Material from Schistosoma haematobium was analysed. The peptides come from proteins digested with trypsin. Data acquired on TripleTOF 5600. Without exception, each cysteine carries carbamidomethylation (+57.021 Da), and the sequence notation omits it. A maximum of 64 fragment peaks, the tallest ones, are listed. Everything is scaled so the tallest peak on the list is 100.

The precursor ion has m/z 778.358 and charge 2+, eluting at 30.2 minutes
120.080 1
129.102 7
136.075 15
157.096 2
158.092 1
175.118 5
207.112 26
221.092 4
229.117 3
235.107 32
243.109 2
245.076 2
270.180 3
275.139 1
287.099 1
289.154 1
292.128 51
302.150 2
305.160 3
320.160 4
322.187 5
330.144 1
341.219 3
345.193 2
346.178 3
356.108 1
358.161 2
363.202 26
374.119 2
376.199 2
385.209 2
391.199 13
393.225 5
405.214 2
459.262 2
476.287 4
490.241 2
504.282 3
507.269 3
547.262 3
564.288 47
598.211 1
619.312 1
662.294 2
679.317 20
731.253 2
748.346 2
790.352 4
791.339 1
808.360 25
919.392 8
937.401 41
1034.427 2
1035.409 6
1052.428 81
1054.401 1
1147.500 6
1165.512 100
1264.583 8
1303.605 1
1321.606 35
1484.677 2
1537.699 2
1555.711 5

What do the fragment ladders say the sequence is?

With m/z 778.358 and charge 2+, the precursor has a neutral mass of 1554.701 Da.

For the y series, read from the C-terminus and start from water plus a proton (19.018):
y1 175.118: +156.100 = R
y2 322.187: +147.069 = F
y3 393.225: +71.038 = A
y4 507.269: +114.044 = N
y5 564.288: +57.019 = G
y6 679.317: +115.029 = D
y7 808.360: +129.043 = E
y8 937.401: +129.041 = E
y9 1052.428: +115.027 = D
y10 1165.512: +113.084 = L/I
y11 1264.583: +99.071 = V
y12 1321.606: +57.023 = G
y13 1484.677: +163.071 = Y
From the final y ion to the full peptide (MH+): 71.03 = A

The b series is read from the N-terminus and starts from a proton (1.007):
b2 235.107: +234.100 = a gap (could be A + Y, or F + S, or H + P, in either order)
b3 292.128: +57.021 = G
b4 391.199: +99.071 = V
b5 504.282: +113.083 = L/I
b6 619.312: +115.030 = D
b7 748.346: +129.034 = E

This spectrum was matched to AYGVLDEEDGNAFR, which has a computed mass of 1554.695 Da. Note that the steps do not separate L from I.

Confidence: 0.99
Assignments:
175.118 y1
322.187 y2
393.225 y3
507.269 y4
564.288 y5
679.317 y6
808.360 y7
937.401 y8
1052.428 y9
1165.512 y10
1264.583 y11
1321.606 y12
1484.677 y13
235.107 b2
292.128 b3
391.199 b4
504.282 b5
619.312 b6
748.346 b7
158.092 y1-NH3
305.160 y2-NH3
376.199 y3-NH3
490.241 y4-NH3
547.262 y5-NH3
662.294 y6-NH3
790.352 y7-H2O
791.339 y7-NH3
919.392 y8-H2O
1034.427 y9-H2O
1035.409 y9-NH3
1147.500 y10-H2O
1303.605 y12-H2O
207.112 a2
363.202 a4
476.287 a5
1555.711 precursor
129.102 GV-CO internal
157.096 GV internal
221.092 YG internal
229.117 LD internal
243.109 GNA internal
245.076 DE internal
270.180 GVL internal
287.099 DGN internal
320.160 YGV internal
356.108 DEE-H2O internal
358.161 LDE internal
374.119 DEE internal
385.209 GVLD internal
120.080 F immonium
136.075 Y immonium